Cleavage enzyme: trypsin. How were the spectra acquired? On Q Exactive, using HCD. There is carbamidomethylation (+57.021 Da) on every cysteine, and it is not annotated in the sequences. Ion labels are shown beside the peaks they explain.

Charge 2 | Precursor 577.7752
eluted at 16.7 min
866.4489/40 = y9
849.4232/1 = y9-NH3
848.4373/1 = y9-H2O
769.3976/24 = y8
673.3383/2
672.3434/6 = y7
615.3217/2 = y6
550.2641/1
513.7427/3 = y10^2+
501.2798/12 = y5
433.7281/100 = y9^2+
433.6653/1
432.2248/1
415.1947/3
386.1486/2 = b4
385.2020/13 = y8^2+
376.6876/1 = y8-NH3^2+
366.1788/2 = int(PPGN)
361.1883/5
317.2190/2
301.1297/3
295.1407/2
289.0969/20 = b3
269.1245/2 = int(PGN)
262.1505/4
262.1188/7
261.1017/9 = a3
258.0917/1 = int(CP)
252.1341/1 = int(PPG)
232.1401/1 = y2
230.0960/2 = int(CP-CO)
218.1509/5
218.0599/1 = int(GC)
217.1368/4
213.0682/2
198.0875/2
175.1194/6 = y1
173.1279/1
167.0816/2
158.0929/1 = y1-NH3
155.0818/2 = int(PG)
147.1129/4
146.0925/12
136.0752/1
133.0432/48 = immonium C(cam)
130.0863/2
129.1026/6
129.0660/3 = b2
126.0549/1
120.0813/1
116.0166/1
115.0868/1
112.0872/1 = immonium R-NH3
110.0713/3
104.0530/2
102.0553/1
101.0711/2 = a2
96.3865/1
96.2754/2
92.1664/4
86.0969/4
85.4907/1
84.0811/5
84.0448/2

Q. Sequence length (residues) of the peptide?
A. It has 12 residues.

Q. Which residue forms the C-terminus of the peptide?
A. R, arginine.

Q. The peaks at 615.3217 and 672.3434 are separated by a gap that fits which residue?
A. The spacing of 57.0217 matches glycine (G), whose residue mass is 57.0215.

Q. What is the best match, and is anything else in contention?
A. AGCPPGNPTAGR (0.99)

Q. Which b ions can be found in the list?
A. b2, b3 and b4.

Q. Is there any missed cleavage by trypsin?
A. Zero.

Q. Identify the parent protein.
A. Tryptophan--tRNA ligase, cytoplasmic (Wars1, P32921), residues 64 to 75.

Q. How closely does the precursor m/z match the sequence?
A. theoretical_mz=577.7722; error=+5.2 ppm.